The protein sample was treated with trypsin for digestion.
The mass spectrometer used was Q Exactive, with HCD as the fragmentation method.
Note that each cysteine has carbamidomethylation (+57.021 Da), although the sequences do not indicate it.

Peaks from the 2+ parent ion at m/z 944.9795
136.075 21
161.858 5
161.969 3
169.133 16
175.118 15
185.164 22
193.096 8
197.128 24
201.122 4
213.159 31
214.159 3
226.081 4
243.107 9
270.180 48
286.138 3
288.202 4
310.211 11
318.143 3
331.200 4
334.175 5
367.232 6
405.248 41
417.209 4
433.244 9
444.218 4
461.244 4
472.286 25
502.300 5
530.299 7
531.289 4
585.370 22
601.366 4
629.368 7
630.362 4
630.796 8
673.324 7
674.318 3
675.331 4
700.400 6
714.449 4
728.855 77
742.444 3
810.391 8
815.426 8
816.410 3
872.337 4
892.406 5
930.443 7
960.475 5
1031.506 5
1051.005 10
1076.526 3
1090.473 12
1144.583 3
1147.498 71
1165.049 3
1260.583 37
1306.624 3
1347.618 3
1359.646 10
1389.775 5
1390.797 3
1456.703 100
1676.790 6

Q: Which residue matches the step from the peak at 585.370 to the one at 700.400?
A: It works out to 115.030, which fits aspartate (D) (residue mass 115.027).

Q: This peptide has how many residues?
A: 17 residues in total.

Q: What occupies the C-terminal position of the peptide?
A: Arginine, written R.

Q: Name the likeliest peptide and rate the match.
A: VLGYPVIGCDDDLPSLR
Match probability: 0.99

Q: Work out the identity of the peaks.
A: imm Y (136.075), int. PV-CO (169.133), y1 (175.118), a2 (185.164), int. PV (197.128), int. SL (201.122), b2 (213.159), b3 (270.180), y2 (288.202), int. PVI (310.211), int. GYP (318.143), int. LGY (334.175), int. PVIG (367.232), a4 (405.248), int. GYPV (417.209), b4 (433.244), y4 (472.286), a5 (502.300), b5 (530.299), y5 (585.370), a6 (601.366), b6 (629.368), y11++ (630.796), y6 (700.400), a7 (714.449), y13++ (728.855), b7 (742.444), y14++ (810.391), y7 (815.426), y8 (930.443), y9 (1090.473), y10 (1147.498), y11 (1260.583), y12 (1359.646), y13 (1456.703), y15 (1676.790)

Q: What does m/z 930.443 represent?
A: The ion y8 accounts for m/z 930.443: the last 8 residues (DDDLPSLR), charge 1+.

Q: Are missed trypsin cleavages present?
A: Missed sites: 0.